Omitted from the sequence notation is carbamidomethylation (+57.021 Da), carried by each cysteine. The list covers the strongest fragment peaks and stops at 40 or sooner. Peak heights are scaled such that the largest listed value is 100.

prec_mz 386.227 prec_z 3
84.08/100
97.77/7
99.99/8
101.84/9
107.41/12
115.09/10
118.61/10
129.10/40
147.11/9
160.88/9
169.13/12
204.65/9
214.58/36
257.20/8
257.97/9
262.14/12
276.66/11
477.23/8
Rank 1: KKPVLNSQDK
Assignment confidence: 0.90
Chemical formula: C50H89N15O16; Theoretical neutral mass: 1155.6612 Da; Matched intensity: 56%; Bond coverage: 4 of 9; Protein: ADP-ribosylation factor GTPase-activating protein GLO3 (GLO3, P38682); Observed mass: 1155.659 Da
Fragment annotation: 147.11 [y1 +K] | 262.14 [y2 +D] | 477.23 [y4 +SQ] | 257.20 [b2 +KK] | 129.10 [b2^2] | 84.08 [Imm-K-NH3]

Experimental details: The biological source of the sample is Saccharomyces cerevisiae. Sample details: medium: YPD. Peptides were produced with trypsin as the protease. Note that the instrument was Q Exactive HF.